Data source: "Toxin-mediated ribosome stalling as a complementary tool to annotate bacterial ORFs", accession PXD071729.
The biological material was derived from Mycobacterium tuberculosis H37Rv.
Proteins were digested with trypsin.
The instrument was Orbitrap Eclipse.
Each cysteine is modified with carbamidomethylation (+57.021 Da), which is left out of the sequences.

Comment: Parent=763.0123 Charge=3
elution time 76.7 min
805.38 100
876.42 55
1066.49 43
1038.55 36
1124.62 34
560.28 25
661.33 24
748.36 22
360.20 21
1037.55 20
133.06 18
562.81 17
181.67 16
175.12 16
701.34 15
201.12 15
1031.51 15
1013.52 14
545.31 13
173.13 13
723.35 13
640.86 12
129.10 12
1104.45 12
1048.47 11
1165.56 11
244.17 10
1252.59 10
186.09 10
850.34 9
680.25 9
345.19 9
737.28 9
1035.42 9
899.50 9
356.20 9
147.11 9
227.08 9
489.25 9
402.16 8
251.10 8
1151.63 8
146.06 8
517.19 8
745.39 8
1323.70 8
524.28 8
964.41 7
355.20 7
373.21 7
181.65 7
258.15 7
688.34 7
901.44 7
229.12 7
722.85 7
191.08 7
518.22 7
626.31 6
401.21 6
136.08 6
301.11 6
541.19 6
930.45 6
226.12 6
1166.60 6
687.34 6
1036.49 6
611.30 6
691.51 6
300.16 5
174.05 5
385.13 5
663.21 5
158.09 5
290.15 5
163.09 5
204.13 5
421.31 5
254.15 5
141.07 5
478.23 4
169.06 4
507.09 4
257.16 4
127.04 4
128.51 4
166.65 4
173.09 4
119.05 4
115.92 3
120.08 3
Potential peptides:
* ANDTDYGLNASVW(+3.99)AGSTAEGQR (high, 90%)
Modified residues: oxidation to kynurenine on W13
Molecular formula: C94H143N29O38
Calculated mass: 2286.0149 Da
Share of listed intensity explained: 46%
Cleavages seen: 19 of 21
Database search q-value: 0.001
Protein: Putative succinate-semialdehyde dehydrogenase [NADP(+)] 2 (gabD2, P9WNX7)
Position in protein: 407-428
Taxon: Mycobacterium tuberculosis
Identified fragments:
- 175.12: y1
- 360.20: y3
- 489.25: y4
- 560.28: y5
- 661.33: y6
- 748.36: y7
- 805.38: y8
- 876.42: y9
- 1066.49: y10
- 1165.56: y11
- 1252.59: y12
- 186.09: b2
- 301.11: b3
- 402.16: b4
- 517.19: b5
- 680.25: b6
- 737.28: b7
- 850.34: b8
- 964.41: b9
- 1035.42: b10
- 1048.47: y10-H2O
- 169.06: b2-NH3
- 385.13: b4-NH3
- 1104.45: b11-H2O
- 158.09: a2
- 173.09: internal TA
- 258.15: internal ASV
- 290.15: internal VW(+3.99)
- 136.08: imm(Y)